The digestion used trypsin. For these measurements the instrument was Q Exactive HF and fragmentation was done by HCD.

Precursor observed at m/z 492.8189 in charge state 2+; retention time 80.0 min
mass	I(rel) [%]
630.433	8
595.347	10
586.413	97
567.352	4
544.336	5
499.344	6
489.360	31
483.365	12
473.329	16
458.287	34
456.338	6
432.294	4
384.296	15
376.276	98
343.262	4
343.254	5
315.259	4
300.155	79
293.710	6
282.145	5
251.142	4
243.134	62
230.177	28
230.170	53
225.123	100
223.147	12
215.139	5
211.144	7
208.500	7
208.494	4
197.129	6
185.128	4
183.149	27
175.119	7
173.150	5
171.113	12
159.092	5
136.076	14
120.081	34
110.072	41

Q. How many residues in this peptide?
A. 7 residues.

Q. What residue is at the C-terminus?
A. That is lysine (K).

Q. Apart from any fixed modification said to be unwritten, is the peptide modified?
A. Yes, it has acetylation on the N-terminus and a TMT 6/10/11-plex tag on K7.

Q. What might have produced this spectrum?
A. [+42.0106]-SIGVPIK[+229.1629] (99%)

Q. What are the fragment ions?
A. 171.113 [int. IG]; 183.149 [int. PI-CO]; 197.129 [int. VP]; 211.144 [int. PI]; 215.139 [a2+]; 225.123 [b2-H2O+]; 230.170 [intact tag]; 243.134 [b2+]; 282.145 [b3-H2O+]; 300.155 [b3+]; 376.276 [y1+]; 489.360 [y2+]; 586.413 [y3+]

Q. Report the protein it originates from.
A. Small nuclear ribonucleoprotein Sm D3 (SNRPD3, P62318), residues 2 to 8.

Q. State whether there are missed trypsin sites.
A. No, none.

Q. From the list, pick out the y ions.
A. y1, y2 and y3.

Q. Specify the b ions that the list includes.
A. b2 and b3.